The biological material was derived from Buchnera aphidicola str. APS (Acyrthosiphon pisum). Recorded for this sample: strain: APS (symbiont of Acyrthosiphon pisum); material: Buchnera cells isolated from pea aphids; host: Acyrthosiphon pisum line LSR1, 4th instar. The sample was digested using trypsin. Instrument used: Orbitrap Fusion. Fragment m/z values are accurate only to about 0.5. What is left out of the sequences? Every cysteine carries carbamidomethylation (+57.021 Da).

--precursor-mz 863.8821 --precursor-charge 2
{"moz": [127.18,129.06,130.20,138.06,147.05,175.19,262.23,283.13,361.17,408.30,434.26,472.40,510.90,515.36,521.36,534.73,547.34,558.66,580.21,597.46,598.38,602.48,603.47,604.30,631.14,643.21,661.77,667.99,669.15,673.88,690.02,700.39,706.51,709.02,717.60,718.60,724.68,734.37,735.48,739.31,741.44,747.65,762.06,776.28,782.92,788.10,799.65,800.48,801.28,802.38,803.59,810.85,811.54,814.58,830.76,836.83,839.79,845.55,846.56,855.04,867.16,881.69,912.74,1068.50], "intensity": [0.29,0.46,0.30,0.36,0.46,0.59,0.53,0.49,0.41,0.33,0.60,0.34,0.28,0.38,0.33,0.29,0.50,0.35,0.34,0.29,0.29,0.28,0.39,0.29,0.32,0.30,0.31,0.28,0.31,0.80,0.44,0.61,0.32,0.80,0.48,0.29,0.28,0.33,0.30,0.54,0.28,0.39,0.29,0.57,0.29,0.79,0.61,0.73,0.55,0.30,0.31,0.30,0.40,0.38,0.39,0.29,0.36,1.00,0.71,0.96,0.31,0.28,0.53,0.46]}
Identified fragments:
175.19 → y1
262.23 → y2
739.31 → y6
434.26 → y7^2+
1068.50 → y9
534.73 → y9^2+
603.47 → y10^2+
709.02 → y12^2+
408.30 → b3
283.13 → a2
855.04 → precursor-18^2+
Call: YFPNHSNQAYQDSR
Reliability: near certain, 99%
Modified residues: none
Chemical formula: C75H103N23O25
Intensity explained: 22%
From protein: Polyamine aminopropyltransferase (speE, P57305)
Position in protein: 120-133
Measured neutral mass: 1725.750 Da